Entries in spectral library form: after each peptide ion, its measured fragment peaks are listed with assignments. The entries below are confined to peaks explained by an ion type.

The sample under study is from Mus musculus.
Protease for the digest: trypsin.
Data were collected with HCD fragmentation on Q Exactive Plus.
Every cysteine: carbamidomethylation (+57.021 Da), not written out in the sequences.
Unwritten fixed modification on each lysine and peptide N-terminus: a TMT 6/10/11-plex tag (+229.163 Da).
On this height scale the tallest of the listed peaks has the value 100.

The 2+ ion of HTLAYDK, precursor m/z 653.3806
110.071, int 23 imm. H
136.075, int 8 imm. Y
230.169, int 100 intact tag
339.233, int 11 a1
367.228, int 21 b1
376.274, int 36 y1
468.275, int 8 b2
491.301, int 6 y2
563.350, int 2 b3-H2O
581.358, int 7 b3
644.374, int 5 p-H2O(2+)
725.400, int 13 y4
815.457, int 4 b5
838.485, int 9 y5
930.485, int 5 b6
939.529, int 11 y6
Estimated probability: 0.98

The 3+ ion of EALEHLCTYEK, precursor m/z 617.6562
102.055, int 17 imm. E
110.071, int 22 imm. H
136.075, int 100 imm. Y
230.169, int 52 intact tag
376.274, int 36 y1
405.220, int 10 b5(2+)
430.249, int 3 b2
505.316, int 6 y2
543.332, int 5 b3
668.379, int 4 y3
672.374, int 14 b4
929.453, int 4 y5
Estimated probability: 0.85

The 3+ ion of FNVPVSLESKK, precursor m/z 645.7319
120.081, int 24 imm. F
169.133, int 7 int(VP-CO)
197.128, int 4 int(VP)
230.169, int 100 intact tag
266.148, int 4 int(PVS-H2O)
284.159, int 6 int(PVS)
349.243, int 11 a1
376.274, int 24 y1
377.237, int 18 b1
410.785, int 16 y3(2+)
463.284, int 6 a2
475.306, int 4 y4(2+)
491.280, int 49 b2
531.847, int 4 y5(2+)
562.353, int 29 a3
575.365, int 5 y6(2+)
590.348, int 34 b3
639.729, int 3 p-H2O(3+)
640.062, int 7 p-NH3(3+)
673.423, int 37 y8(2+)
722.959, int 3 y9(2+)
779.978, int 4 y10(2+)
780.479, int 5 y10(2+) isotope
786.468, int 4 b5
820.561, int 8 y3
873.497, int 5 b6
949.604, int 5 y4
1149.724, int 5 y6
1345.844, int 14 y8
Estimated probability: 0.99